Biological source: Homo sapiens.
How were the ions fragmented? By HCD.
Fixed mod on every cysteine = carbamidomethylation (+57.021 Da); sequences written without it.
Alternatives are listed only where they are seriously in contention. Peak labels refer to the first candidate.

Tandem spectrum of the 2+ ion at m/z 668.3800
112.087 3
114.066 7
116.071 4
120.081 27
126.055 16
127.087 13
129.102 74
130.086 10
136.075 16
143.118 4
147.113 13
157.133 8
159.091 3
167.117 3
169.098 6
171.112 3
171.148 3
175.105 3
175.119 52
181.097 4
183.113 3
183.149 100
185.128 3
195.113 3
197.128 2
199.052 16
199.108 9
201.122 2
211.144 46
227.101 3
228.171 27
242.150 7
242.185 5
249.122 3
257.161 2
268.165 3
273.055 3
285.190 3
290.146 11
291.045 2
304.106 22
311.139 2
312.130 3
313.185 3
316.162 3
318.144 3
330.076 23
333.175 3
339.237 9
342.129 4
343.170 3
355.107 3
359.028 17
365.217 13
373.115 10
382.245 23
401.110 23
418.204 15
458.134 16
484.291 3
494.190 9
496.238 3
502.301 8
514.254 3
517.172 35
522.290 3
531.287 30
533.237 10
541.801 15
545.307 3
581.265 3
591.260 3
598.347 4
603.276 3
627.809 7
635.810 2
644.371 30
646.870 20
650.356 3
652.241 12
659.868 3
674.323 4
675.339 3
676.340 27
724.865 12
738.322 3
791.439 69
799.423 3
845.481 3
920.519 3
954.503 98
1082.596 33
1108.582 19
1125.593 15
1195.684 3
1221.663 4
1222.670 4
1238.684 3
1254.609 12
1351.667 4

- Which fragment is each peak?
  y1 +R (175.119), y2 +D (290.146), y3 +Q (418.204), y4 +I (531.287), y5 +I (644.371), y6 +F (791.439), y7 +Y (954.503), y8 +K (1082.596), y8++ (541.801), y9 +L (1195.684), y9++ (598.347), b3 +[Carbamyl]-PLK (382.245), b4 +Y (545.307), y4-NH3 (514.254), b3-NH3 (365.217), p-NH3++ (659.868), int FIIQ (502.301), imm. R-NH3 (112.087), imm. F (120.081), imm. Y (136.075)

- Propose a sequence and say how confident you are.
  [Carbamyl]-PLKYFIIQDR
How sure: 90%
Next best: none found

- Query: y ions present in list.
  y1, y2, y3, y4, y5, y6, y7, y8 and y9.

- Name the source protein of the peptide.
  Uromodulin (UMOD, P07911), residues 517 to 526.

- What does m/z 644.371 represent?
  m/z 644.371 represents y5, namely the last 5 residues (IIQDR), charge 1+.